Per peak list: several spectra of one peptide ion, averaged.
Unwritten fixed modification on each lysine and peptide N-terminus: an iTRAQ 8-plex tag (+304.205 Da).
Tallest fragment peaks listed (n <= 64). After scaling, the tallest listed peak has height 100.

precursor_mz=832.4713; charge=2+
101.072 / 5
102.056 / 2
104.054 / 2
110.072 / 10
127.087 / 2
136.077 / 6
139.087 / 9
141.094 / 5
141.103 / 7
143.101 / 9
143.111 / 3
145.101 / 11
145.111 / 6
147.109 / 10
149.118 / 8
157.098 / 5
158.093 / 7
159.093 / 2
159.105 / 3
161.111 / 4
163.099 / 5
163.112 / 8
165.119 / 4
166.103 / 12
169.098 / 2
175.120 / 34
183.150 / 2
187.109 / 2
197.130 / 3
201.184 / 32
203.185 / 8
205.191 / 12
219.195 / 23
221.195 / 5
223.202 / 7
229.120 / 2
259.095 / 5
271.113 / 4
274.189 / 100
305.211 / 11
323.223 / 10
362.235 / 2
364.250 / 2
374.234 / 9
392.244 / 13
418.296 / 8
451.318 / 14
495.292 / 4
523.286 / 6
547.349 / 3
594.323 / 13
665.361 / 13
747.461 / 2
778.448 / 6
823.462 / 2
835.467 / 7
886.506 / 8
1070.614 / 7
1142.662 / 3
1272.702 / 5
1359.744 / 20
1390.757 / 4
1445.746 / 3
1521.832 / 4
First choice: SMAALGIEVVDVR
Estimated confidence: firm, 99%
Formula: C65[13C]7H126N19[15N]O22S; Calculated mass: 1662.9281 Da; Share of listed intensity explained: 44%; Cleavages seen: 8 of 12; Order not shown by the fragments: I7-D11
Fragment assignments:
| m/z | ion |
|---|---|
| 274.189 | y2 |
| 175.120 | y1 |
| 392.244 | b1 |
| 665.361 | b4 |
| 594.323 | b3 |
| 305.211 | whole tag |
| 886.506 | y8 |
| 158.093 | y1-NH3 |
| 835.467 | b6 |
| 1070.614 | y10 |
| 523.286 | b2 |
| 778.448 | b5 |
| 1272.702 | y12 |
| 1390.757 | b11 |
| 495.292 | a2 |
| 102.056 | Imm-E |
| 823.462 | p-H2O++ |
| 364.250 | a1 |
| 104.054 | Imm-M |
| 229.120 | internal-EV |

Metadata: Sample species: Escherichia coli. These are HCD spectra.